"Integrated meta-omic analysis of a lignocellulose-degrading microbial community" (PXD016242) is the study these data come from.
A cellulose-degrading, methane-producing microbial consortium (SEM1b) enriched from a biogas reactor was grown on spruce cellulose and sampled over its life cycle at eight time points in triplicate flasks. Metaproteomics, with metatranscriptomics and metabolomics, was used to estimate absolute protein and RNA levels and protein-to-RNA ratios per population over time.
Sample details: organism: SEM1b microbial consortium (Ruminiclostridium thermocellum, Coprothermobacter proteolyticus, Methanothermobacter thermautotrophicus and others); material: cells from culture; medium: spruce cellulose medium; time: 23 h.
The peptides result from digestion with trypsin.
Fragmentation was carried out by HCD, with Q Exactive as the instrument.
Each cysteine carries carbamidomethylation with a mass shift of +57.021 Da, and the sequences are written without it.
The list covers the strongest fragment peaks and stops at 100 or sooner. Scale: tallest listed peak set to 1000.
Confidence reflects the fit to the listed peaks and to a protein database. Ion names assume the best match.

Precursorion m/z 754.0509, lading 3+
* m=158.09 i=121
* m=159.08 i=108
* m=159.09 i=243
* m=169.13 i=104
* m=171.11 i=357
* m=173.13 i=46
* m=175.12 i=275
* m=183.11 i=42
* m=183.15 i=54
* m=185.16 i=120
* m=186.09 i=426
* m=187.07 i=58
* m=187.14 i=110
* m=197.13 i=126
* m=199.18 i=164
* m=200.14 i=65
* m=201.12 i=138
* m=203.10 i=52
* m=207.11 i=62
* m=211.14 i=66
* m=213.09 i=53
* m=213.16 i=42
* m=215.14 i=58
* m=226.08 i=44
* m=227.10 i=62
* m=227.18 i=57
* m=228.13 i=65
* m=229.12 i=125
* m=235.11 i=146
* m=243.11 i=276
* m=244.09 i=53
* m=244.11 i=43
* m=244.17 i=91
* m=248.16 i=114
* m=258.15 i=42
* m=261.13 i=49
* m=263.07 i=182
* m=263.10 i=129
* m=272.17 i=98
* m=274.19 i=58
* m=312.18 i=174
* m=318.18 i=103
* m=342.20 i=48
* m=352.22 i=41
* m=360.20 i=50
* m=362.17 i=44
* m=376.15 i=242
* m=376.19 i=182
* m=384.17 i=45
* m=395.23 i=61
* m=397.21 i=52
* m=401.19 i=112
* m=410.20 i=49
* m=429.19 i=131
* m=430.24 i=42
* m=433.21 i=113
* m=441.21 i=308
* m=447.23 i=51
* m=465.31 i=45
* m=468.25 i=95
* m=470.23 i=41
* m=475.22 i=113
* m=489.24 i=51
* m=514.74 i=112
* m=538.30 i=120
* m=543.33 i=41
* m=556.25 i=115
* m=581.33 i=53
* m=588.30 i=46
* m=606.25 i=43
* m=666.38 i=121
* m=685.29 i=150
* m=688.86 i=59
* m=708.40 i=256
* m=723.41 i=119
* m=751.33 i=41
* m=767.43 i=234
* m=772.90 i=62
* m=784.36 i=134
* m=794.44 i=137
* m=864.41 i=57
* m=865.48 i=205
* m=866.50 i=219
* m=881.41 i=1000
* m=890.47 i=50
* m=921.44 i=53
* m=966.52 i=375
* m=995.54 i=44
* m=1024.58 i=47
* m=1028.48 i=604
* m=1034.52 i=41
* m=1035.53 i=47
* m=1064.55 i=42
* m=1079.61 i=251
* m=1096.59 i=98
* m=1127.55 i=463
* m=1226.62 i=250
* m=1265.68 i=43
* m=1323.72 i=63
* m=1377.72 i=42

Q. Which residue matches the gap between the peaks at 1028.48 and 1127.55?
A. Gap 99.07: valine (V), residue mass 99.07.

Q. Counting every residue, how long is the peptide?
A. Peptide length = 19 residues.

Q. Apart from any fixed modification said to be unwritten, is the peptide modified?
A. Yes. Modification list: oxidation on M8.

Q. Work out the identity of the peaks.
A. 175.12 is y1, 312.18 is y2, 556.25 is y4, 685.29 is y5, 784.36 is y6, 881.41 is y7, 441.21 is y7^2, 1028.48 is y8, 514.74 is y8^2, 1127.55 is y9, 1226.62 is y10, 171.11 is b2, 318.18 is b3, 433.21 is b4, 921.44 is b8, 1034.52 is b9, 158.09 is y1-NH3, 384.17 is y6-NH3^2, 342.20 is int(DLL), 360.20 is int(M(ox)IV), 362.17 is int(VFD), 376.15 is int(LDM(ox)), 376.19 is int(FDL), 475.22 is int(DM(ox)IV), 489.24 is int(LLDM(ox)), 1035.53 is b9 isotope

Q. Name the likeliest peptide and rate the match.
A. AVFDLLDM(ox)IVVFPVEDEHR 0.99

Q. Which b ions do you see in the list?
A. b2, b3, b4, b8 and b9.

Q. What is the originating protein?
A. Redox-regulated ATPase YchF (ychF, A0A842YQF6, Methanothermobacter thermautotrophicus), residues 312 to 330 (not unique: other genes encoding it, 1).